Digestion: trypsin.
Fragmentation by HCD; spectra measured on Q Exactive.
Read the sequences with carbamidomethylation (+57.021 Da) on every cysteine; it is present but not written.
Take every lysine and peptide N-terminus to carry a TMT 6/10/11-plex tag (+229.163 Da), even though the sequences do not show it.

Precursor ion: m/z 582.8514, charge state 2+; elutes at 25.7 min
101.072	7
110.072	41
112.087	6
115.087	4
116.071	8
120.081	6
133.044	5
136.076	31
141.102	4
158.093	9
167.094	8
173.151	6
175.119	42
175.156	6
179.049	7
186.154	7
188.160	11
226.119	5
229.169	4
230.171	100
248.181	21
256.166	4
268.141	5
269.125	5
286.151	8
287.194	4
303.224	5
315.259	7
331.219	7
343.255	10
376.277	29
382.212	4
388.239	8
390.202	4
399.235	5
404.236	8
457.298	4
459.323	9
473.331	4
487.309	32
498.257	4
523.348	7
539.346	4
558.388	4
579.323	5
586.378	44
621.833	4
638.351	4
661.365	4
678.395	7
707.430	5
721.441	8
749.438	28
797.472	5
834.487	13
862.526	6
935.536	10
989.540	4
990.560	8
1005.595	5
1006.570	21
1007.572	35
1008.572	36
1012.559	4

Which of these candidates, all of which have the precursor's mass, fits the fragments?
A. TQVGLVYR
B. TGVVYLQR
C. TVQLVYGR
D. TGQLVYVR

Option B, TGVVYLQR. Tally of matched b and y ions: 3 for A, 10 for B, 3 for C and 4 for D.

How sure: very high, 99%
Fragment ions:
101.07: Imm-Q
112.09: Imm-R-NH3
136.08: Imm-Y
158.09: y1-NH3
175.12: y1
230.17: tag ion
256.17: internal-GVV
286.15: y2-NH3
303.22: a1
331.22: b1
388.24: b2
399.24: y3-NH3
487.31: b3
579.32: y4
586.38: b4
661.37: y5-NH3
678.40: y5
749.44: b5
834.49: y7
862.53: b6